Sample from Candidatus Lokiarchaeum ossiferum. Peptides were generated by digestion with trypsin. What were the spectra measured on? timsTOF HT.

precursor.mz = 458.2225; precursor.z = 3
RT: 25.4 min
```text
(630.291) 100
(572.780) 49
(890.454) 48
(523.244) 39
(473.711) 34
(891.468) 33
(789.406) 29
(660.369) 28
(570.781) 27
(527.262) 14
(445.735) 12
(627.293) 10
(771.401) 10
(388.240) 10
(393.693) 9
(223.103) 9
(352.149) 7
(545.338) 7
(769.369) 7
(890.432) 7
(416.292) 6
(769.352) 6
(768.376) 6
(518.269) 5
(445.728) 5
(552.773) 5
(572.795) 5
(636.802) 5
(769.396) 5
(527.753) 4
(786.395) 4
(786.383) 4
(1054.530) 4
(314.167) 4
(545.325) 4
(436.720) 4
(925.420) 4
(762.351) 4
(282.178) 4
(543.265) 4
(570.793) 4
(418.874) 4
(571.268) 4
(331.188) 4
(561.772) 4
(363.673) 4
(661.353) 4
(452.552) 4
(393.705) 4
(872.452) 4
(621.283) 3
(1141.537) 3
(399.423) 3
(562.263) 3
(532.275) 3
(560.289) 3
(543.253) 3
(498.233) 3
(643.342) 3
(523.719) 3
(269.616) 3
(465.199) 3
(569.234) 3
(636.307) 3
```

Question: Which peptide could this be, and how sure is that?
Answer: TMSYTEDELRK
Confidence: 0.99

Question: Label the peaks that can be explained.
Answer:
int(SYT) 352.149
y3 416.292
y7-H2O(2+) 436.720
y7(2+) 445.735
y8-H2O(2+) 518.269
y8(2+) 527.262
y4 545.338
y9-H2O(2+) 561.772
y9-NH3(2+) 562.263
y9(2+) 570.781
y10-H2O(2+) 627.293
y10(2+) 636.307
y5-NH3 643.342
y5 660.369
y6-H2O 771.401
y6 789.406
y7-H2O 872.452
y7 890.454